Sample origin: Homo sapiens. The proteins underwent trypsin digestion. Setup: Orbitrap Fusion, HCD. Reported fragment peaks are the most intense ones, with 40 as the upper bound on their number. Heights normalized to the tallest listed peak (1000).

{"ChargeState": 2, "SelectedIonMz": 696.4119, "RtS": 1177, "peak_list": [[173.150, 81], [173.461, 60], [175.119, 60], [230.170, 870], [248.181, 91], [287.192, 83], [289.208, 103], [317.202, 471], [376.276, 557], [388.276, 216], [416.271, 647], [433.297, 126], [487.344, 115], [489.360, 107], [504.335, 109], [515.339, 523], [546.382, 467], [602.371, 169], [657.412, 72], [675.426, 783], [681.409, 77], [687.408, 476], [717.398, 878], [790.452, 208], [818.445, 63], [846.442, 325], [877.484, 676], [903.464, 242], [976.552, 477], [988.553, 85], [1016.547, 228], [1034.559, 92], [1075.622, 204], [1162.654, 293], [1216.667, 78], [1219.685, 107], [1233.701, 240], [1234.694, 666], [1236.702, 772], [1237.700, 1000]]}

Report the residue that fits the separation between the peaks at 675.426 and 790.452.
Measured gap 115.026 versus residue mass 115.027: a match to aspartate (D).

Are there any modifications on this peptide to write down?
Yes. To report: a TMT 6/10/11-plex tag on the N-terminus and a TMT 6/10/11-plex tag on K9.

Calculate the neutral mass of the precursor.
Applying (m/z − 1.00728) × 2 yields 1390.809 Da.

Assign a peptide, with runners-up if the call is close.
(tmt)-SVVSDEGLK(tmt)
Estimated confidence: 99%

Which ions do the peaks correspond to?
376.276 = y1 +K(tmt), 489.360 = y2 +L, 546.382 = y3 +G, 675.426 = y4 +E, 790.452 = y5 +D, 877.484 = y6 +S, 976.552 = y7 +V, 1075.622 = y8 +V, 317.202 = b1 +(tmt)-S, 416.271 = b2 +V, 515.339 = b3 +V, 602.371 = b4 +S, 717.398 = b5 +D, 846.442 = b6 +E, 903.464 = b7 +G, 1016.547 = b8 +L, 657.412 = y4-H2O, 289.208 = a1, 388.276 = a2, 487.344 = a3, 818.445 = a6, 988.553 = a8, 687.408 = precursor-H2O^2+, 230.170 = whole tag

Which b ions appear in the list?
b1, b2, b3, b4, b5, b6, b7 and b8.

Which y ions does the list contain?
y1, y2, y3, y4, y5, y6, y7 and y8.